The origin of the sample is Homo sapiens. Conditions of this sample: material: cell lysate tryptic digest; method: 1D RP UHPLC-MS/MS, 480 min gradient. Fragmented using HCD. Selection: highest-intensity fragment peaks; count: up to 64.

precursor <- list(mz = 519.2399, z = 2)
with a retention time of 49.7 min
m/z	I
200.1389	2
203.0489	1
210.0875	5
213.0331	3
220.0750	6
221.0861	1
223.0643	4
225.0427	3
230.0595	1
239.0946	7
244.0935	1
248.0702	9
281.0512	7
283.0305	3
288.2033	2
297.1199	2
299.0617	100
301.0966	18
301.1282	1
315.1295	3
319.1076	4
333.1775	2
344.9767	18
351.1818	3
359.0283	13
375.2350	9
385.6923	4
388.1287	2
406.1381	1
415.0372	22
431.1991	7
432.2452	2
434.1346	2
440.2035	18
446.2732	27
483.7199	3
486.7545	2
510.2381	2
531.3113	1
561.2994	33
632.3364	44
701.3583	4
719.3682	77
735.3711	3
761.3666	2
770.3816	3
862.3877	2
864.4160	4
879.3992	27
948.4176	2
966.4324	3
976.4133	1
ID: ASC[Carbamidomethyl]SADASIR
ID confidence: 99%
Other contenders: none in contention
Elemental formula: C39H68N14O17S
Share of listed intensity explained: 58%
Cleavages seen: 8 of 9
Protein: Glutamate-rich WD repeat-containing protein 1 (GRWD1, Q9BQ67)
Species: Homo sapiens
Precursor neutral mass: 1036.465 Da
Fragment assignments: 220.0750 -> SC[Carbamidomethyl]-CO internal; 230.0595 -> SC[Carbamidomethyl]-H2O internal; 248.0702 -> SC[Carbamidomethyl] internal; 288.2033 -> y2; 301.0966 -> b3-H2O; 319.1076 -> b3; 351.1818 -> y7-H2O++; 375.2350 -> y3; 388.1287 -> b4-H2O; 406.1381 -> b4; 431.1991 -> y8-H2O++; 434.1346 -> C[Carbamidomethyl]SAD internal; 440.2035 -> y8++; 446.2732 -> y4; 483.7199 -> y9++; 510.2381 -> p-H2O++; 561.2994 -> y5; 632.3364 -> y6; 701.3583 -> y7-H2O; 719.3682 -> y7; 879.3992 -> y8; 948.4176 -> y9-H2O; 966.4324 -> y9